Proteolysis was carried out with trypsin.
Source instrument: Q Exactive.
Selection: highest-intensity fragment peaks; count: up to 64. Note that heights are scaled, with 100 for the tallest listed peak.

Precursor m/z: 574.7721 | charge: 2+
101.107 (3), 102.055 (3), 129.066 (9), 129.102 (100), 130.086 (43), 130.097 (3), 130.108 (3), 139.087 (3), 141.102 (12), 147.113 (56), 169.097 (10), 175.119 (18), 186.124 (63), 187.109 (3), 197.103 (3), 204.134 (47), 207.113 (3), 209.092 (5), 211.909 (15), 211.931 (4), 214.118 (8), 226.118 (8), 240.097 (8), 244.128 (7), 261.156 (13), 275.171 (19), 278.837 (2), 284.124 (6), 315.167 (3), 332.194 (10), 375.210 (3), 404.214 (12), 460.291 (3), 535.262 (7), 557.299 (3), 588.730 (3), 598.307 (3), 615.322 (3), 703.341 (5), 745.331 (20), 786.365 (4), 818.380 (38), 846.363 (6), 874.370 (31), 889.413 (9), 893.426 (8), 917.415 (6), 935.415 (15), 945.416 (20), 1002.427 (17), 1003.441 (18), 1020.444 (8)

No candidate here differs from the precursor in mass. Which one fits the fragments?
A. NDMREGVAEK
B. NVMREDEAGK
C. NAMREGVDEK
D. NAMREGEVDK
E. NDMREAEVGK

B fits best.

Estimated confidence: firm, 99%
Explained peaks:
101.11: K immonium
102.06: E immonium
129.07: internal AG
129.10: y1-H2O
130.09: y1-NH3
130.11: y1-H2O isotope
147.11: y1
186.12: a2
187.11: y2-NH3
204.13: y2
214.12: b2
275.17: y3
404.21: y4
745.33: b6
786.37: y7-H2O
874.37: b7
917.42: y8-H2O
935.42: y8
945.42: b8
1002.43: b9